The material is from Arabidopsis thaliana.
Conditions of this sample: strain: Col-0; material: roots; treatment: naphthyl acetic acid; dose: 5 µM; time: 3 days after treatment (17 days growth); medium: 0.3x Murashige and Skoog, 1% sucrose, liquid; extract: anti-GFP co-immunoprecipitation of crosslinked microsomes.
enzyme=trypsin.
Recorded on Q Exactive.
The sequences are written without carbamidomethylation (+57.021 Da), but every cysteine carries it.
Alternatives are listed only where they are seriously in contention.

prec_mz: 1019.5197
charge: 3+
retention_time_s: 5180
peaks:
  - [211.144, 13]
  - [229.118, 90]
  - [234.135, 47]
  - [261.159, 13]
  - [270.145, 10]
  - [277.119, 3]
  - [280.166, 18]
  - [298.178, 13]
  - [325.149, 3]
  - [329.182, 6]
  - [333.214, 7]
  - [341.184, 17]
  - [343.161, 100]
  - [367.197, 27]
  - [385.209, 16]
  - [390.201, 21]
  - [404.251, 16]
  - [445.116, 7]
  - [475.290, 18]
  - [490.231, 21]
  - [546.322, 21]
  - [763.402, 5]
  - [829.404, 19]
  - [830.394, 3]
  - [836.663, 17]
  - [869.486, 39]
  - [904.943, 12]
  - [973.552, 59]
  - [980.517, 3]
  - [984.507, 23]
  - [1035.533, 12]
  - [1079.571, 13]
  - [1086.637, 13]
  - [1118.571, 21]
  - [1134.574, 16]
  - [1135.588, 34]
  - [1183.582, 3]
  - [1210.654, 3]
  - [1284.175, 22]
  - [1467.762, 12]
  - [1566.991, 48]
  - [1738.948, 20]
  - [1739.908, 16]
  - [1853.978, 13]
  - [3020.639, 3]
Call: DLNFPSISLSEN(+0.98)GLDKDLIDHSVAAAVSK
Match confidence: 0.80
Runners-up: none found
Observed mass: 3055.537 Da
Fragment ions:
y_3 333.214
y_4 404.251
y_5 475.290
y_6 546.322
y_9 869.486
y_10 984.507
y_17 1738.948
y_18 1853.978
y_20++ 1035.533
y_22++ 1135.588
y_25++ 1284.175
b_2 229.118
b_3 343.161
b_4 490.231
y_11-H2O 1079.571
b_3-H2O 325.149
PSI-H2O internal 280.166
PSI internal 298.178
SVAA internal 329.182
PSIS internal 385.209